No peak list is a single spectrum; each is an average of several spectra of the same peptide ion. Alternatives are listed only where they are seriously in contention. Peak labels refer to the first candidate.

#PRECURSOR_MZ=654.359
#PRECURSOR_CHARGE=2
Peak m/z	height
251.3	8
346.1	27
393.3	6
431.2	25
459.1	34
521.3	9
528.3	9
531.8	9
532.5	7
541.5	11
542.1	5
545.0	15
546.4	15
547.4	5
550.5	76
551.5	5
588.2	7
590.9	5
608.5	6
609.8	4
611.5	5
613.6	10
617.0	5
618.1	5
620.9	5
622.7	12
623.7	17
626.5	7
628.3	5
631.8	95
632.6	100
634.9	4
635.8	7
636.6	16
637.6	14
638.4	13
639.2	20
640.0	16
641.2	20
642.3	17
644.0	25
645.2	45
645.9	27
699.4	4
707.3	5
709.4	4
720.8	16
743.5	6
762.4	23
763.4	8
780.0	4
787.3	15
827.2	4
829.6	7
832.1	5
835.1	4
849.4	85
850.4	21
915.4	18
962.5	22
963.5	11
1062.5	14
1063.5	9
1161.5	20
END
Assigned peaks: {"y7": 849.4, "y9²⁺": 550.5, "parent-H2O²⁺": 645.2, "b4": 459.1, "b3": 346.1, "a4": 431.2, "y6": 762.4, "y8": 962.5, "y7 13C": 850.4, "b10": 1161.5, "b6-H2O": 641.2, "b8": 915.4, "b7": 787.3, "b9": 1062.5, "y8 13C": 963.5, "b9²⁺": 531.8, "b9 13C": 1063.5, "y4": 521.3, "y6 13C": 763.4, "y3": 393.3}
Ranking:
1) Q[Gln->pyro-Glu]PHLSLQQFVK, 0.99
Formula: C61H94N16O16 | Bonds covered: 8 of 10 | Protein: Cytochrome P450 2J3 (Cyp2j3, P51590) | Position in protein: 63-73 | Taxon: Rattus norvegicus | Order not fixed by the main ion series: Q1-P2, L6-Q7

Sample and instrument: Species sampled: Rattus norvegicus. Ions fragmented via CID. The fragment scans are low resolution (about ±0.5 m/z).